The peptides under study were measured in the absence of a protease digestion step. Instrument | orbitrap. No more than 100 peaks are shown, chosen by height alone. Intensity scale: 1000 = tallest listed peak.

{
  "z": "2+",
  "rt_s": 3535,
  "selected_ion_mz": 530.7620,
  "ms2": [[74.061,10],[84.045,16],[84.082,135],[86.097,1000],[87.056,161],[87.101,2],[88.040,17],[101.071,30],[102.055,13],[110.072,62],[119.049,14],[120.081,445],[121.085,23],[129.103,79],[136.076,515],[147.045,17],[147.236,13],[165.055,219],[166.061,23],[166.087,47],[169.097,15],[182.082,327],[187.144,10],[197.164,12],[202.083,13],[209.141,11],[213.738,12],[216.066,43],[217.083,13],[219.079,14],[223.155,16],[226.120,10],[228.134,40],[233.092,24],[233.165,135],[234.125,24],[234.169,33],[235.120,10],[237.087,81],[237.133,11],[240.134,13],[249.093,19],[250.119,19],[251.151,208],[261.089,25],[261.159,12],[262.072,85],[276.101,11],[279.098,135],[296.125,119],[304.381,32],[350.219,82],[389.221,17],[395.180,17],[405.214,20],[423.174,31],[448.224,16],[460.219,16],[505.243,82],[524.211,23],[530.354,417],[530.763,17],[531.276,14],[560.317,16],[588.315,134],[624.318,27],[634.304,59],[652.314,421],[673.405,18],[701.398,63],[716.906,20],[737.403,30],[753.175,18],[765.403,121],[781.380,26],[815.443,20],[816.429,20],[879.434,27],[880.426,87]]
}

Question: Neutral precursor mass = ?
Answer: 1059.509 Da = 2 × (m/z − 1.00728).

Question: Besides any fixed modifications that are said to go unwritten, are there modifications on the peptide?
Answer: Yes, the peptide is modified: oxidation on M3.

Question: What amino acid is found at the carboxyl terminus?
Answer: Tyrosine [Y].

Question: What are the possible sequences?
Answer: KTM(+15.99)AGFINY [99%]

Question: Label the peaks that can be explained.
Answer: Imm-L/I (86.10), Imm-Y (136.08), Imm-F (120.08), b6 (652.31), y1 (182.08), Imm-N (87.06), Imm-K-NH3 (84.08), y2-NH3 (279.10), internal FI-CO (233.17), b6-CH4SO (588.32), b7 (765.40), y2 (296.13), b5 (505.24), b7-CH4SO (701.40), b6-H2O (634.30), internal IN (228.13), internal FI-CO iso1 (234.17), internal M(+15.99)AGF (423.17), a7 (737.40), a6 (624.32), b8 (879.43), Imm-F iso1 (121.09), b8-CH4SO (815.44), internal TM(+15.99) (249.09), p++ (530.76), internal AGFI (389.22), b4 (448.22), internal M(+15.99)A (219.08), internal FI (261.16), internal M(+15.99)AG (276.10), Imm-T (74.06), Imm-L/I iso1 (87.10)

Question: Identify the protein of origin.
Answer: Trafficking protein particle complex subunit 11 (TRAPPC11, Q7Z392), residues 268 to 276.

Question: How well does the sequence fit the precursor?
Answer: +3.3 ppm, based on a calculated m/z of 530.7602.

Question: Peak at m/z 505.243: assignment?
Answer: m/z 505.243 is b5: the first 5 residues (KTMAG), charge 1+.

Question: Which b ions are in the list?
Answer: b4, b5, b6, b7 and b8.